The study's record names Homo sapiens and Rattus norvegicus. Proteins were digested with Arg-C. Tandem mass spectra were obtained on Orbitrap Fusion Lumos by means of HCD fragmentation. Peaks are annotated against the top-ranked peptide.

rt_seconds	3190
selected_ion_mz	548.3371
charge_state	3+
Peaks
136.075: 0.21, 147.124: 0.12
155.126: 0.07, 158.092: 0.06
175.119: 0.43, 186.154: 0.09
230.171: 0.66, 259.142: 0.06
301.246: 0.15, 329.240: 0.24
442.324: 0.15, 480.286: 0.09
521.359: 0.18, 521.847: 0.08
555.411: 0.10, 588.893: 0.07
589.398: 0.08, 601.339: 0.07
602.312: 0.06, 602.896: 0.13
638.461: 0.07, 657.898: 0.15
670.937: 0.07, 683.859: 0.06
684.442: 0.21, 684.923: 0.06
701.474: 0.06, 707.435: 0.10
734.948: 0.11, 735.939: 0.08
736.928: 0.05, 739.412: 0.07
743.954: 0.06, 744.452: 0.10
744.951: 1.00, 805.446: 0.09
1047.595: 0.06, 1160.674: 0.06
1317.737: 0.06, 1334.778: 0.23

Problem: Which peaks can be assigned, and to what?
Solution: Imm-Y = 136.075, y1-NH3+ = 158.092, y1+ = 175.119, cleaved tag = 230.171, y2-NH3+ = 259.142, a1+ = 301.246, b1+ = 329.240, b2+ = 442.324, y5++ = 480.286, b5++ = 521.359, b3+ = 555.411, y7++ = 601.339, b6++ = 602.896, b4+ = 684.442, b8++ = 734.948

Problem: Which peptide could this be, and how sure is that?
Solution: [+229.1629]-VIIEK[+229.1629]YYTR
Estimated confidence: near certain, 99%

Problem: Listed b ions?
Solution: b1, b2, b3, b4, b5, b6 and b8.